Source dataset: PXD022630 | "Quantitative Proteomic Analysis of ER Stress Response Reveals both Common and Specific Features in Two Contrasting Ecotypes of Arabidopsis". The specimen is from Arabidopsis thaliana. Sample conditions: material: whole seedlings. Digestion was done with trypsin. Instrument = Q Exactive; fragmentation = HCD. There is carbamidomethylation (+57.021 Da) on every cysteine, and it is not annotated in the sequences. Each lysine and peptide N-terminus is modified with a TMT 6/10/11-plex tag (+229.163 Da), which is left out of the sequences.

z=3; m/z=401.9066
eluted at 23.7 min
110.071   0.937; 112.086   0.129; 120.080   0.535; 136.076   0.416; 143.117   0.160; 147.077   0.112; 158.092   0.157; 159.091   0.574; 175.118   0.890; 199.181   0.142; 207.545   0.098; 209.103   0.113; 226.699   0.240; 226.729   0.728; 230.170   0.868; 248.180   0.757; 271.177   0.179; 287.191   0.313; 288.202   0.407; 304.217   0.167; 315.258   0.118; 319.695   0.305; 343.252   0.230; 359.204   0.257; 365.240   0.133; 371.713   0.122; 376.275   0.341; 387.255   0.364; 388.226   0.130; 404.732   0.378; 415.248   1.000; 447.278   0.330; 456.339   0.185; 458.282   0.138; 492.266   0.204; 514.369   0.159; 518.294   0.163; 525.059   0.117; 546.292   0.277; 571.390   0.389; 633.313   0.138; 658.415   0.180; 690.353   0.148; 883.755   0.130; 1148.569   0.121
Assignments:
175.118 y1
288.202 y2
514.369 y4
571.390 y5
658.415 y6
287.191 b1
415.248 b2
546.292 b3
633.313 b4
690.353 b5
158.092 y1-NH3
271.177 y2-NH3
387.255 a2
518.294 a3
112.086 imm. R-NH3
230.170 cleaved tag
Candidate sequences:
* GQMSGILLR	99%
Theoretical neutral mass: 1202.7008 Da; Neutral mass: 1202.698 Da; Residues whose order the peaks leave open: none